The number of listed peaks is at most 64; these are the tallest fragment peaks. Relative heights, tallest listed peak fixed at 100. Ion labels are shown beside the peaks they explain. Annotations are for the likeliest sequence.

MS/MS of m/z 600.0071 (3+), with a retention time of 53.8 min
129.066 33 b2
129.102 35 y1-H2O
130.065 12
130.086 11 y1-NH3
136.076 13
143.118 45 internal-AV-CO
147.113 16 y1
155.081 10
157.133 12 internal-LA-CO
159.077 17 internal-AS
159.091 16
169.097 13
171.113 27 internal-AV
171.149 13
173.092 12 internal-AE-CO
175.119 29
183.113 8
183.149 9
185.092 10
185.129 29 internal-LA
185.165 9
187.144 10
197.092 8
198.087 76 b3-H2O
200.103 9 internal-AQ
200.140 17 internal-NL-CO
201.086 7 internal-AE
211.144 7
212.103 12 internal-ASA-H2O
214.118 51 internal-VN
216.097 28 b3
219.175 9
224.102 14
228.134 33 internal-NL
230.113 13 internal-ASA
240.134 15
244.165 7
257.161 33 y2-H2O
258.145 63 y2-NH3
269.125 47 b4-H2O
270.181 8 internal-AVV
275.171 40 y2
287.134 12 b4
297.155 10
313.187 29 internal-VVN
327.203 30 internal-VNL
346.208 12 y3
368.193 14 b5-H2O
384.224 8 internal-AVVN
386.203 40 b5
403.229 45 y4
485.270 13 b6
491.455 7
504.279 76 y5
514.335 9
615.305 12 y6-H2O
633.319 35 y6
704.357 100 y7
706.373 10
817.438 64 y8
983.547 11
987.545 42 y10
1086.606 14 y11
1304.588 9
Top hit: GASAVVNLVGILAETGAQK
Confidence in the match: 0.99
Monoisotopic mass: 1796.9996 Da
Bonds covered: 15 of 18
Neutral mass: 1796.999 Da
Residues whose order the peaks leave open: G1-A2, N7-L8, G10-I11

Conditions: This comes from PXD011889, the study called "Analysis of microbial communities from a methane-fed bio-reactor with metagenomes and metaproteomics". Experimental condition: organism: bioreactor microbial community (Methylocystis, Pseudoxanthomonas, Meiothermus); treatment: methane with selenate as electron acceptor. Protease: trypsin. Setup: Q Exactive Plus, HCD.